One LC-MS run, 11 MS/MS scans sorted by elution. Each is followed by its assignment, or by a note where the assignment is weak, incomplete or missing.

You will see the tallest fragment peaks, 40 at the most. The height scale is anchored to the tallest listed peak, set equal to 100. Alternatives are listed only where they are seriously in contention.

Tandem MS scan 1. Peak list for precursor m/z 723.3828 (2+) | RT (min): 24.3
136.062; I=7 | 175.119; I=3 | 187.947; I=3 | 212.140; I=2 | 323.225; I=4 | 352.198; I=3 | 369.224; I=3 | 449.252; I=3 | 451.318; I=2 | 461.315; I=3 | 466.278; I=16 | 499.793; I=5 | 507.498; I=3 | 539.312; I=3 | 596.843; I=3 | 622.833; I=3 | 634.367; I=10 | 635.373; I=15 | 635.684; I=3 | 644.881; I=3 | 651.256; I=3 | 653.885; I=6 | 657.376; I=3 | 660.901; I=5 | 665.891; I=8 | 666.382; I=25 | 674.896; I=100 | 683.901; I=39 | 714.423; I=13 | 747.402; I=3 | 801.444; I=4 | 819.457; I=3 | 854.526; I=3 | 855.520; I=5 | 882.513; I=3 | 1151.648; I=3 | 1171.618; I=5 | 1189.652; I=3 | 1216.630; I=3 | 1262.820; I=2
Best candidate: (tmtpro)-RS(ph)PSPAPPPR (80%); alternatively (tmtpro)-RSPS(ph)PAPPPR (15%)
Taxon: Homo sapiens
Ions assigned (first sequence):
136.062; I=7 "?" | 175.119; I=3 "y1" | 187.947; I=3 "?" | 212.140; I=2 "?" | 323.225; I=4 "?" | 352.198; I=3 "y3-NH3" | 369.224; I=3 "y3" | 449.252; I=3 "y4-NH3" | 451.318; I=2 "?" | 461.315; I=3 "b1" | 466.278; I=16 "y4" | 499.793; I=5 "?" | 507.498; I=3 "?" | 539.312; I=3 "?" | 596.843; I=3 "?" | 622.833; I=3 "?" | 634.367; I=10 "y6" | 635.373; I=15 "?" | 635.684; I=3 "?" | 644.881; I=3 "?" | 651.256; I=3 "?" | 653.885; I=6 "?" | 657.376; I=3 "?" | 660.901; I=5 "?" | 665.891; I=8 "?" | 666.382; I=25 "?" | 674.896; I=100 "?" | 683.901; I=39 "?" | 714.423; I=13 "b4-H3PO4" | 747.402; I=3 "?" | 801.444; I=4 "?" | 819.457; I=3 "?" | 854.526; I=3 "?" | 855.520; I=5 "?" | 882.513; I=3 "b6-H3PO4" | 1151.648; I=3 "?" | 1171.618; I=5 "?" | 1189.652; I=3 "?" | 1216.630; I=3 "?" | 1262.820; I=2 "?"

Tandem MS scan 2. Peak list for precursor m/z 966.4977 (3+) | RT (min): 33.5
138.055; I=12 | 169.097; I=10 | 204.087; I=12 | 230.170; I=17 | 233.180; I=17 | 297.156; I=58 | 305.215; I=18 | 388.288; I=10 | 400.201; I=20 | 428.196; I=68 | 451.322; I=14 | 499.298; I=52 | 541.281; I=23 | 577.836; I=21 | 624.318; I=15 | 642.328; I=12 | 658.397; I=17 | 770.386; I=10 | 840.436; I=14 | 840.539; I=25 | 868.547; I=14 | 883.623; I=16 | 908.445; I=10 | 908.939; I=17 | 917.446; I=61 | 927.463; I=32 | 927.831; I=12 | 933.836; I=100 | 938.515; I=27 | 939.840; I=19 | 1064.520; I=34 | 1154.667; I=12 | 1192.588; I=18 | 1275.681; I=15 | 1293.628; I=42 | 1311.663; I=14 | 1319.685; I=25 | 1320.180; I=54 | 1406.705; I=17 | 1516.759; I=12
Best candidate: (tmtpro)-STGK(tmtpro)GDSC(cam)DS(ph)SEDK(tmtpro)K(tmtpro) (45%); alternatively (tmtpro)-STGK(tmtpro)GDSC(cam)DSS(ph)EDK(tmtpro)K(tmtpro) (45%); alternatively anything else (10%)
Taxon: Homo sapiens
Ions assigned (first sequence):
138.055; I=12 "?" | 169.097; I=10 "?" | 204.087; I=12 "?" | 230.170; I=17 "?" | 233.180; I=17 "?" | 297.156; I=58 "?" | 305.215; I=18 "whole tag" | 388.288; I=10 "?" | 400.201; I=20 "?" | 428.196; I=68 "?" | 451.322; I=14 "y1" | 499.298; I=52 "?" | 541.281; I=23 "?" | 577.836; I=21 "b6++" | 624.318; I=15 "?" | 642.328; I=12 "?" | 658.397; I=17 "?" | 770.386; I=10 "?" | 840.436; I=14 "?" | 840.539; I=25 "?" | 868.547; I=14 "?" | 883.623; I=16 "y2" | 908.445; I=10 "?" | 908.939; I=17 "?" | 917.446; I=61 "?" | 927.463; I=32 "?" | 927.831; I=12 "?" | 933.836; I=100 "parent-H3PO4+++" | 938.515; I=27 "?" | 939.840; I=19 "?" | 1064.520; I=34 "?" | 1154.667; I=12 "b6" | 1192.588; I=18 "?" | 1275.681; I=15 "?" | 1293.628; I=42 "?" | 1311.663; I=14 "?" | 1319.685; I=25 "?" | 1320.180; I=54 "?" | 1406.705; I=17 "?" | 1516.759; I=12 "b9"

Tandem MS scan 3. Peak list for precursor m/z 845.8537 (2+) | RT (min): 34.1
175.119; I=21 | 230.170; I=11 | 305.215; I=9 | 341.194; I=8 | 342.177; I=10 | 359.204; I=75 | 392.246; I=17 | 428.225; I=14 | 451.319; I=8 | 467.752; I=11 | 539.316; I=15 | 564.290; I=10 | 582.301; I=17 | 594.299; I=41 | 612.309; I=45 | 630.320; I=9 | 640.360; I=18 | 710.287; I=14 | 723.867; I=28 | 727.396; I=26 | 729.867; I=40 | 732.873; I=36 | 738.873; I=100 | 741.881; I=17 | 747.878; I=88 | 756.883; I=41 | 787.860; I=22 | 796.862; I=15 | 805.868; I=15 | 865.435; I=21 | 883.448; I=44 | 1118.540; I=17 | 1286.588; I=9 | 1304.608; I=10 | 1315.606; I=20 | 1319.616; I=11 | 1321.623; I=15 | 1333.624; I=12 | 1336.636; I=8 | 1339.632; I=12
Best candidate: (tmtpro)-SFTSSS(ph)PSS(ph)PSR (90%); alternatively (tmtpro)-SFTSS(ph)SPSS(ph)PSR (10%)
Share of listed intensity explained: 34%
Cleavages seen: 7 of 11
Taxon: Homo sapiens
Ions assigned (first sequence):
175.119; I=21 "y1" | 230.170; I=11 "?" | 305.215; I=9 "whole tag" | 341.194; I=8 "y3-H2O" | 342.177; I=10 "y3-NH3" | 359.204; I=75 "y3" | 392.246; I=17 "b1" | 428.225; I=14 "y4-H3PO4" | 451.319; I=8 "?" | 467.752; I=11 "?" | 539.316; I=15 "b2" | 564.290; I=10 "?" | 582.301; I=17 "?" | 594.299; I=41 "?" | 612.309; I=45 "y6-H3PO4" | 630.320; I=9 "?" | 640.360; I=18 "b3" | 710.287; I=14 "y6" | 723.867; I=28 "?" | 727.396; I=26 "b4" | 729.867; I=40 "?" | 732.873; I=36 "?" | 738.873; I=100 "?" | 741.881; I=17 "?" | 747.878; I=88 "?" | 756.883; I=41 "?" | 787.860; I=22 "?" | 796.862; I=15 "parent-H3PO4++" | 805.868; I=15 "?" | 865.435; I=21 "?" | 883.448; I=44 "b6-H3PO4" | 1118.540; I=17 "?" | 1286.588; I=9 "?" | 1304.608; I=10 "?" | 1315.606; I=20 "?" | 1319.616; I=11 "?" | 1321.623; I=15 "?" | 1333.624; I=12 "?" | 1336.636; I=8 "?" | 1339.632; I=12 "?"

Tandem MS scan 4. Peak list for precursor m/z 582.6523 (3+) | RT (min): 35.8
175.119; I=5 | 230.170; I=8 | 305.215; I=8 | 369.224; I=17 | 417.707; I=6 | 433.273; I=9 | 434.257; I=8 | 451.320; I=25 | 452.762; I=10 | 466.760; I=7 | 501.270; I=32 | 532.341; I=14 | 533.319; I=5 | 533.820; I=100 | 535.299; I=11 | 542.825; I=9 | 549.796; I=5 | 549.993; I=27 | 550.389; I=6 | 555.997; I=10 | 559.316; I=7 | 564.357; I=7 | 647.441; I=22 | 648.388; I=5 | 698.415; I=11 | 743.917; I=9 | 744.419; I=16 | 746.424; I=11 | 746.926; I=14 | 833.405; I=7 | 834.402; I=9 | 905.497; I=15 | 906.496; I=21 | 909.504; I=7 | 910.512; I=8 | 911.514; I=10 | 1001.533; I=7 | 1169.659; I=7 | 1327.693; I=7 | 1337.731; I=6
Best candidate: (tmtpro)-RDLNES(ph)PVK(tmtpro) (99%)
Share of listed intensity explained: 28%
Cleavages seen: 4 of 8
Taxon: Homo sapiens
Ions assigned:
175.119; I=5 "?" | 230.170; I=8 "?" | 305.215; I=8 "whole tag" | 369.224; I=17 "?" | 417.707; I=6 "?" | 433.273; I=9 "?" | 434.257; I=8 "?" | 451.320; I=25 "y1" | 452.762; I=10 "?" | 466.760; I=7 "b5++" | 501.270; I=32 "b6-H3PO4++" | 532.341; I=14 "?" | 533.319; I=5 "?" | 533.820; I=100 "?" | 535.299; I=11 "?" | 542.825; I=9 "?" | 549.796; I=5 "b7-H3PO4++" | 549.993; I=27 "parent-H3PO4+++" | 550.389; I=6 "y2" | 555.997; I=10 "?" | 559.316; I=7 "b2-NH3" | 564.357; I=7 "?" | 647.441; I=22 "y3" | 648.388; I=5 "?" | 698.415; I=11 "?" | 743.917; I=9 "?" | 744.419; I=16 "?" | 746.424; I=11 "?" | 746.926; I=14 "?" | 833.405; I=7 "?" | 834.402; I=9 "?" | 905.497; I=15 "?" | 906.496; I=21 "?" | 909.504; I=7 "?" | 910.512; I=8 "?" | 911.514; I=10 "?" | 1001.533; I=7 "b6-H3PO4" | 1169.659; I=7 "?" | 1327.693; I=7 "?" | 1337.731; I=6 "?"

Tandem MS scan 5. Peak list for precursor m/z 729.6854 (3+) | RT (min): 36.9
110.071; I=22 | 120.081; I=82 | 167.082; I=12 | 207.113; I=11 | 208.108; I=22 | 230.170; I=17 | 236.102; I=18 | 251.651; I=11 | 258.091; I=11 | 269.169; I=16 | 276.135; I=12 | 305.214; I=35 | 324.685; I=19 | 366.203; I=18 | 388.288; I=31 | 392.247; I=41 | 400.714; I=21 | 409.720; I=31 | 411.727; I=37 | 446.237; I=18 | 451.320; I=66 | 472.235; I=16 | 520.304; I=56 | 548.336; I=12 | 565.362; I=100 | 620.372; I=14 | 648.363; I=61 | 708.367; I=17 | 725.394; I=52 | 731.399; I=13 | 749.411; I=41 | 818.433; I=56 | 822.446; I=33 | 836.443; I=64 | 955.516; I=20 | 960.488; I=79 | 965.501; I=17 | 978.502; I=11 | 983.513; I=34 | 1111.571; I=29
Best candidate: (tmtpro)-SQQTSFQSS(ph)PC(cam)NK(tmtpro) (95%); alternatively (tmtpro)-SQQTSFQS(ph)SPC(cam)NK(tmtpro) (5%)
Share of listed intensity explained: 73%
Cleavages seen: 11 of 12
Taxon: Homo sapiens
Ions assigned (first sequence):
110.071; I=22 "?" | 120.081; I=82 "Imm-F" | 167.082; I=12 "?" | 207.113; I=11 "?" | 208.108; I=22 "?" | 230.170; I=17 "?" | 236.102; I=18 "?" | 251.651; I=11 "?" | 258.091; I=11 "internal-PC(cam)" | 269.169; I=16 "?" | 276.135; I=12 "internal-FQ" | 305.214; I=35 "whole tag" | 324.685; I=19 "?" | 366.203; I=18 "?" | 388.288; I=31 "?" | 392.247; I=41 "b1" | 400.714; I=21 "?" | 409.720; I=31 "?" | 411.727; I=37 "y4++" | 446.237; I=18 "y5-H3PO4++" | 451.320; I=66 "y1" | 472.235; I=16 "?" | 520.304; I=56 "b2" | 548.336; I=12 "y2-NH3" | 565.362; I=100 "y2" | 620.372; I=14 "a3" | 648.363; I=61 "b3" | 708.367; I=17 "y3-NH3" | 725.394; I=52 "y3" | 731.399; I=13 "b4-H2O" | 749.411; I=41 "b4" | 818.433; I=56 "b5-H2O" | 822.446; I=33 "y4" | 836.443; I=64 "b5" | 955.516; I=20 "a6" | 960.488; I=79 "?" | 965.501; I=17 "b6-H2O" | 978.502; I=11 "y6-H3PO4" | 983.513; I=34 "b6" | 1111.571; I=29 "b7"

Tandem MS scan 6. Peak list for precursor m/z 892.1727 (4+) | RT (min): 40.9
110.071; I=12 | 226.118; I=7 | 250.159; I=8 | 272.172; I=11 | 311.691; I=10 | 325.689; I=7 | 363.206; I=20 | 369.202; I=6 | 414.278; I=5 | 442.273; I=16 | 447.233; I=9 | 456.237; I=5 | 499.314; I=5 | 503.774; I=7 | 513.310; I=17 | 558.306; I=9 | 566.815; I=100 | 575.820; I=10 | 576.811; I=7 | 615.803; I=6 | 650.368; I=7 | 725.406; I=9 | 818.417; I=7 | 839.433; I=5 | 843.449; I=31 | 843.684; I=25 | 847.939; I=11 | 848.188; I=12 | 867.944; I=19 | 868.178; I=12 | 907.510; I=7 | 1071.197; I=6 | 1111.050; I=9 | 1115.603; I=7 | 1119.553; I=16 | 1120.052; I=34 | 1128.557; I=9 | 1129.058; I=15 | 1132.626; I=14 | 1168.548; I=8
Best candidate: (tmtpro)-HAHSSSLQQAASRS(ph)PSFGDPQLS(ph)PEARPR (60%); alternatively (tmtpro)-HAHSS(ph)SLQQAASRSPSFGDPQLS(ph)PEARPR (10%); alternatively (tmtpro)-HAHSSS(ph)LQQAASRSPSFGDPQLS(ph)PEARPR (10%); alternatively (tmtpro)-HAHSSSLQQAAS(ph)RSPSFGDPQLS(ph)PEARPR (5%); alternatively anything else (15%)
Taxon: Homo sapiens
Ions assigned (first sequence):
110.071; I=12 "Imm-H" | 226.118; I=7 "internal-PQ" | 250.159; I=8 "y4++" | 272.172; I=11 "y2" | 311.691; I=10 "?" | 325.689; I=7 "b3++" | 363.206; I=20 "y6++" | 369.202; I=6 "b4++" | 414.278; I=5 "a1" | 442.273; I=16 "b1" | 447.233; I=9 "b6-H2O++" | 456.237; I=5 "b6++" | 499.314; I=5 "y4" | 503.774; I=7 "b7-H2O++" | 513.310; I=17 "b2" | 558.306; I=9 "?" | 566.815; I=100 "y10-H3PO4++" | 575.820; I=10 "?" | 576.811; I=7 "b8++" | 615.803; I=6 "y10++" | 650.368; I=7 "b3" | 725.406; I=9 "y6" | 818.417; I=7 "y15-H3PO4++" | 839.433; I=5 "?" | 843.449; I=31 "?" | 843.684; I=25 "?" | 847.939; I=11 "?" | 848.188; I=12 "?" | 867.944; I=19 "b14-H3PO4++" | 868.178; I=12 "?" | 907.510; I=7 "y8-H3PO4" | 1071.197; I=6 "?" | 1111.050; I=9 "?" | 1115.603; I=7 "?" | 1119.553; I=16 "b19-H3PO4++" | 1120.052; I=34 "b19-H3PO4++ M+1" | 1128.557; I=9 "?" | 1129.058; I=15 "?" | 1132.626; I=14 "y10-H3PO4" | 1168.548; I=8 "b19++"

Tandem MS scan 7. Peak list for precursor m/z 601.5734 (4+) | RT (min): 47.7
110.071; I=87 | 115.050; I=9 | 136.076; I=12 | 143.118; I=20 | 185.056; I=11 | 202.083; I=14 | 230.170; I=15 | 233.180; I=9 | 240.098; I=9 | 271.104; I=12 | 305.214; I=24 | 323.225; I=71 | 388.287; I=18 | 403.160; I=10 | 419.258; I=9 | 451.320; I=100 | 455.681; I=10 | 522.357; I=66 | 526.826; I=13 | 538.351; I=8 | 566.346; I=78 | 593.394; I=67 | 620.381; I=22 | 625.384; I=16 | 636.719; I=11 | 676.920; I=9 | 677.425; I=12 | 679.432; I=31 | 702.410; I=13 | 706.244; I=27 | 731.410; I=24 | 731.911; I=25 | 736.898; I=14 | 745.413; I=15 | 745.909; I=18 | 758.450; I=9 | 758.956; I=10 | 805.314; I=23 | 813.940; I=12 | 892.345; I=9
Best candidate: (tmtpro)-S(ph)NSQSYIGRPIHLDK(tmtpro) (45%); alternatively (tmtpro)-SNS(ph)QSYIGRPIHLDK(tmtpro) (35%); alternatively (tmtpro)-SNSQS(ph)YIGRPIHLDK(tmtpro) (20%)
Taxon: Homo sapiens
Ions assigned (first sequence):
110.071; I=87 "Imm-H" | 115.050; I=9 "?" | 136.076; I=12 "Imm-Y" | 143.118; I=20 "?" | 185.056; I=11 "?" | 202.083; I=14 "?" | 230.170; I=15 "?" | 233.180; I=9 "?" | 240.098; I=9 "?" | 271.104; I=12 "?" | 305.214; I=24 "whole tag" | 323.225; I=71 "?" | 388.287; I=18 "?" | 403.160; I=10 "?" | 419.258; I=9 "?" | 451.320; I=100 "y1" | 455.681; I=10 "?" | 522.357; I=66 "?" | 526.826; I=13 "?" | 538.351; I=8 "?" | 566.346; I=78 "y2" | 593.394; I=67 "?" | 620.381; I=22 "y8++" | 625.384; I=16 "?" | 636.719; I=11 "?" | 676.920; I=9 "y9++" | 677.425; I=12 "y9++ M+1" | 679.432; I=31 "y3" | 702.410; I=13 "?" | 706.244; I=27 "?" | 731.410; I=24 "?" | 731.911; I=25 "?" | 736.898; I=14 "?" | 745.413; I=15 "b11-H3PO4++" | 745.909; I=18 "b11-H3PO4++ M+1" | 758.450; I=9 "y10++" | 758.956; I=10 "y10++ M+1" | 805.314; I=23 "?" | 813.940; I=12 "b12-H3PO4++" | 892.345; I=9 "?"

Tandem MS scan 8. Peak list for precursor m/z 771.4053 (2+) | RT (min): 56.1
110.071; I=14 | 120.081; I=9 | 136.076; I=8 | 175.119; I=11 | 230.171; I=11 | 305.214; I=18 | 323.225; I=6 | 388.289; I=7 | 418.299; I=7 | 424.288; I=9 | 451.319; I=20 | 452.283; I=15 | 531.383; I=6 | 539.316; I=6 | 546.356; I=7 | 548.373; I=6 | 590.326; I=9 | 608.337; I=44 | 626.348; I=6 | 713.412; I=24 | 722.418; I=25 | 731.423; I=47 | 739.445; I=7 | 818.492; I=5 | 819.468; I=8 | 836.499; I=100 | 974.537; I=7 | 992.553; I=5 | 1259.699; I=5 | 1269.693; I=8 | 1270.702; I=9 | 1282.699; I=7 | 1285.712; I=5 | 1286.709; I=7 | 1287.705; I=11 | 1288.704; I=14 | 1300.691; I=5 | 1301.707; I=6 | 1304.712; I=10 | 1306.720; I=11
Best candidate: (tmtpro)-FSS(ph)PPPLAVSR (99%)
Share of listed intensity explained: 48%
Cleavages seen: 5 of 10
Taxon: Homo sapiens
Ions assigned:
110.071; I=14 "?" | 120.081; I=9 "Imm-F" | 136.076; I=8 "?" | 175.119; I=11 "y1" | 230.171; I=11 "?" | 305.214; I=18 "whole tag" | 323.225; I=6 "?" | 388.289; I=7 "?" | 418.299; I=7 "?" | 424.288; I=9 "a1" | 451.319; I=20 "?" | 452.283; I=15 "b1" | 531.383; I=6 "?" | 539.316; I=6 "b2" | 546.356; I=7 "?" | 548.373; I=6 "?" | 590.326; I=9 "?" | 608.337; I=44 "b3-H3PO4" | 626.348; I=6 "?" | 713.412; I=24 "?" | 722.418; I=25 "parent-H3PO4++" | 731.423; I=47 "?" | 739.445; I=7 "y7" | 818.492; I=5 "y8-H2O" | 819.468; I=8 "y8-NH3" | 836.499; I=100 "y8" | 974.537; I=7 "?" | 992.553; I=5 "y10-H3PO4" | 1259.699; I=5 "?" | 1269.693; I=8 "?" | 1270.702; I=9 "?" | 1282.699; I=7 "?" | 1285.712; I=5 "?" | 1286.709; I=7 "?" | 1287.705; I=11 "?" | 1288.704; I=14 "?" | 1300.691; I=5 "?" | 1301.707; I=6 "?" | 1304.712; I=10 "?" | 1306.720; I=11 "?"

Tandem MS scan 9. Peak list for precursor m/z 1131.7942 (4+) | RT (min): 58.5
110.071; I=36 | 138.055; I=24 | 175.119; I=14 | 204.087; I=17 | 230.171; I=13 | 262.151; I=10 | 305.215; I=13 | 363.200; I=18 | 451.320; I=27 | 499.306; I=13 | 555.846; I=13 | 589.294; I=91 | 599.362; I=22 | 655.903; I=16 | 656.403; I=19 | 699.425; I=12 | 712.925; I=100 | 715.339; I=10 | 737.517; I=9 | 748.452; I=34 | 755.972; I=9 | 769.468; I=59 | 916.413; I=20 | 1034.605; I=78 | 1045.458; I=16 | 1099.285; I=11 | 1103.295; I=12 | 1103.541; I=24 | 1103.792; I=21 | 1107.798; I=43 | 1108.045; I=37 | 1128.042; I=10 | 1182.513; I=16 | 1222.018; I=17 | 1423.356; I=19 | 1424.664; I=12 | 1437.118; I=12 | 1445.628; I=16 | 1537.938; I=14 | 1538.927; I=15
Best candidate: (tmtpro)-K(tmtpro)MELSLNIPVNHGPQEESC(cam)GSSQLHENSGS(ph)PETSR (85%); alternatively anything else (15%)
Share of listed intensity explained: 52%
Cleavages seen: 11 of 34
Taxon: Homo sapiens
Ions assigned:
110.071; I=36 "Imm-H" | 138.055; I=24 "?" | 175.119; I=14 "y1" | 204.087; I=17 "?" | 230.171; I=13 "?" | 262.151; I=10 "y2" | 305.215; I=13 "whole tag" | 363.200; I=18 "y3" | 451.320; I=27 "?" | 499.306; I=13 "b3++" | 555.846; I=13 "b4++" | 589.294; I=91 "y5" | 599.362; I=22 "b5++" | 655.903; I=16 "b6++" | 656.403; I=19 "b6++ M+1" | 699.425; I=12 "?" | 712.925; I=100 "b7++" | 715.339; I=10 "y7-H3PO4" | 737.517; I=9 "b1" | 748.452; I=34 "?" | 755.972; I=9 "?" | 769.468; I=59 "b8++" | 916.413; I=20 "y9-H3PO4" | 1034.605; I=78 "?" | 1045.458; I=16 "y10-H3PO4" | 1099.285; I=11 "?" | 1103.295; I=12 "?" | 1103.541; I=24 "?" | 1103.792; I=21 "?" | 1107.798; I=43 "?" | 1108.045; I=37 "?" | 1128.042; I=10 "?" | 1182.513; I=16 "y11-H3PO4" | 1222.018; I=17 "?" | 1423.356; I=19 "?" | 1424.664; I=12 "?" | 1437.118; I=12 "?" | 1445.628; I=16 "?" | 1537.938; I=14 "b8" | 1538.927; I=15 "?"

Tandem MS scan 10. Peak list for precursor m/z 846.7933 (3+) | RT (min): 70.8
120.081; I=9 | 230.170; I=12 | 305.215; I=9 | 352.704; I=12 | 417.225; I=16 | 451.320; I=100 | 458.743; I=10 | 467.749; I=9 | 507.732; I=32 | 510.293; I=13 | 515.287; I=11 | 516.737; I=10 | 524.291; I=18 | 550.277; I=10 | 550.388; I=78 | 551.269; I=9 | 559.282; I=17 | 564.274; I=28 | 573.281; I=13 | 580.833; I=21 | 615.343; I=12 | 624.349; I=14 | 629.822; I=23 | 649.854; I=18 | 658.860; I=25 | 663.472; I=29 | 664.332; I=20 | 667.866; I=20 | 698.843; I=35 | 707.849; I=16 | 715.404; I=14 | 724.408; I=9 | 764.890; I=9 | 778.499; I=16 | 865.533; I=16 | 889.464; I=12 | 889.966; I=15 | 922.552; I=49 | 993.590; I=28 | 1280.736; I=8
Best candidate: (tmtpro)-RSSS(ph)ETILSSLAGSDIVK(tmtpro) (50%); alternatively (tmtpro)-RSS(ph)SETILSSLAGSDIVK(tmtpro) (25%); alternatively (tmtpro)-RS(ph)SSETILSSLAGSDIVK(tmtpro) (25%)
Taxon: Homo sapiens
Ions assigned (first sequence):
120.081; I=9 "?" | 230.170; I=12 "?" | 305.215; I=9 "whole tag" | 352.704; I=12 "b4-H3PO4++" | 417.225; I=16 "b5-H3PO4++" | 451.320; I=100 "y1" | 458.743; I=10 "?" | 467.749; I=9 "b6-H3PO4++" | 507.732; I=32 "b6-H2O++" | 510.293; I=13 "?" | 515.287; I=11 "?" | 516.737; I=10 "b6++" | 524.291; I=18 "b7-H3PO4++" | 550.277; I=10 "?" | 550.388; I=78 "y2" | 551.269; I=9 "?" | 559.282; I=17 "?" | 564.274; I=28 "b7-H2O++" | 573.281; I=13 "b7++" | 580.833; I=21 "b8-H3PO4++" | 615.343; I=12 "?" | 624.349; I=14 "b9-H3PO4++" | 629.822; I=23 "b8++" | 649.854; I=18 "?" | 658.860; I=25 "?" | 663.472; I=29 "y3" | 664.332; I=20 "b9-H2O++" | 667.866; I=20 "b10-H3PO4++" | 698.843; I=35 "?" | 707.849; I=16 "b10-H2O++" | 715.404; I=14 "?" | 724.408; I=9 "b11-H3PO4++" | 764.890; I=9 "?" | 778.499; I=16 "y4" | 865.533; I=16 "y5" | 889.464; I=12 "b15-H3PO4++" | 889.966; I=15 "b15-H3PO4++ M+1" | 922.552; I=49 "y6" | 993.590; I=28 "y7" | 1280.736; I=8 "y10"

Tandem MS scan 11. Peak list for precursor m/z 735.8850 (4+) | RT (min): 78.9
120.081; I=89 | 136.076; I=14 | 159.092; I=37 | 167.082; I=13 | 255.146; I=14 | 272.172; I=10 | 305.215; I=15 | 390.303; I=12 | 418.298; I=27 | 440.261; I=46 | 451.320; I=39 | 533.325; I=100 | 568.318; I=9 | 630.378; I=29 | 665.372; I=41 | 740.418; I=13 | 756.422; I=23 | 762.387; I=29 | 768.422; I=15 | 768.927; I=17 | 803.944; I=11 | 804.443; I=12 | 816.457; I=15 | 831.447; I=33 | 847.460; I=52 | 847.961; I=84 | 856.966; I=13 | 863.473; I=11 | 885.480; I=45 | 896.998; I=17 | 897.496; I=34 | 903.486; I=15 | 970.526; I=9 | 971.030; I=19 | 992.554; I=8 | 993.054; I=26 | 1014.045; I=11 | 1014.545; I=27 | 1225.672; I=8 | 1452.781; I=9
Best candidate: (tmtpro)-IDPWSFVSAGPRPSPLPS(ph)PQPAPR (98%)
Share of listed intensity explained: 79%
Cleavages seen: 9 of 23
Taxon: Homo sapiens
Ions assigned:
120.081; I=89 "Imm-F" | 136.076; I=14 "?" | 159.092; I=37 "Imm-W" | 167.082; I=13 "?" | 255.146; I=14 "y2-NH3" | 272.172; I=10 "y2" | 305.215; I=15 "whole tag" | 390.303; I=12 "a1" | 418.298; I=27 "b1" | 440.261; I=46 "y4" | 451.320; I=39 "?" | 533.325; I=100 "b2" | 568.318; I=9 "y5" | 630.378; I=29 "b3" | 665.372; I=41 "y6" | 740.418; I=13 "?" | 756.422; I=23 "?" | 762.387; I=29 "?" | 768.422; I=15 "y15-H3PO4++" | 768.927; I=17 "y15-H3PO4++ M+1" | 803.944; I=11 "y16-H3PO4++" | 804.443; I=12 "y16-H3PO4++ M+1" | 816.457; I=15 "b4" | 831.447; I=33 "y8-H3PO4" | 847.460; I=52 "y17-H3PO4++" | 847.961; I=84 "y17-H3PO4++ M+1" | 856.966; I=13 "?" | 863.473; I=11 "?" | 885.480; I=45 "b5-H2O" | 896.998; I=17 "y18-H3PO4++" | 897.496; I=34 "y18-H3PO4++ M+1" | 903.486; I=15 "b5" | 970.526; I=9 "y19-H3PO4++" | 971.030; I=19 "y19-H3PO4++ M+1" | 992.554; I=8 "?" | 993.054; I=26 "?" | 1014.045; I=11 "y20-H3PO4++" | 1014.545; I=27 "?" | 1225.672; I=8 "y12-H3PO4" | 1452.781; I=9 "?"

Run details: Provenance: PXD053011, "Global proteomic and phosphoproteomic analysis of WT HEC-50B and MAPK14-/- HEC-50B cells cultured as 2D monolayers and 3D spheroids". The sample is from Homo sapiens. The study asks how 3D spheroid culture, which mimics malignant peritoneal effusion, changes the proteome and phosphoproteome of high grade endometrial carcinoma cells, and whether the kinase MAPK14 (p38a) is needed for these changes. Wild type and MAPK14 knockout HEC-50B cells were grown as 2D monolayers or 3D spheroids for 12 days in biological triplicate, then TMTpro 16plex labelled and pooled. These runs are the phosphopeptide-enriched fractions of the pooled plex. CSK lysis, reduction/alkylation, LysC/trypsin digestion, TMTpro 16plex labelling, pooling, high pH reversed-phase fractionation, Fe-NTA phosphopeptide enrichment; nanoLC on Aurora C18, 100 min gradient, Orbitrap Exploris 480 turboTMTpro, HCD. Digestion was done with trypsin. Acquisition: HCD on Orbitrap Exploris 480.